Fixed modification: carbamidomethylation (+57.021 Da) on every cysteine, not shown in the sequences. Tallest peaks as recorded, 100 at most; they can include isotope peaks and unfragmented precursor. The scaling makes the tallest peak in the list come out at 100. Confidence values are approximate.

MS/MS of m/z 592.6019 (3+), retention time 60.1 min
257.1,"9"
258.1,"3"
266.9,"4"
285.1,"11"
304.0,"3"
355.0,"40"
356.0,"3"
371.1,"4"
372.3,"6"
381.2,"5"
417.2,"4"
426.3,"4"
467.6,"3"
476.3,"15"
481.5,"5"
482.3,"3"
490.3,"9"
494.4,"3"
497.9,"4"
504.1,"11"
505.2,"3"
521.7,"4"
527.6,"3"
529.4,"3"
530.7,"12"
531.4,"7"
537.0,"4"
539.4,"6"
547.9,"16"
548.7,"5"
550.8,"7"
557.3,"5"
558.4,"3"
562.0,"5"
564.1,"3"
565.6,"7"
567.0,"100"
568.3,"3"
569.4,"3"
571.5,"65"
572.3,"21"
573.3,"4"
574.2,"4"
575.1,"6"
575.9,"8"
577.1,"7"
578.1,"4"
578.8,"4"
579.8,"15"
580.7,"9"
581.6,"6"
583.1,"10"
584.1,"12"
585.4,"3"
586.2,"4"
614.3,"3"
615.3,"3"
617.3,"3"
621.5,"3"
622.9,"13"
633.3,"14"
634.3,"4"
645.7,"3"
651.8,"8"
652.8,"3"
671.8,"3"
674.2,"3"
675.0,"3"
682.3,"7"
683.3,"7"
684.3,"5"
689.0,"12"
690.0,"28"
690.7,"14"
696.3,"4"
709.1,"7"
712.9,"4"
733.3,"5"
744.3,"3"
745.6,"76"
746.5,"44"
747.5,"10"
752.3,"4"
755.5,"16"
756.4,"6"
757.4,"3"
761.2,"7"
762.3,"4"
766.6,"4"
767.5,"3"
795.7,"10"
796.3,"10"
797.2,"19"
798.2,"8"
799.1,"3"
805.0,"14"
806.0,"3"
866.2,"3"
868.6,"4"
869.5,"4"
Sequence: NGDLHVDN(+0.98)IDVFCEK (uncertain) / N(+0.98)GDLHVDNIDVFCEK (outside chance)
What each peak is under the best match: 583.1 y4; 682.3 y5; 797.2 y6; 689.0 y11^2+; 745.6 y12^2+; 490.3 b9^2+; 547.9 b10^2+; 798.2 y6 isotope

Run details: Sample details: material: liver. Protein cleavage by trypsin. Fragmented using CID. The fragment scans are low resolution (about ±0.5 m/z).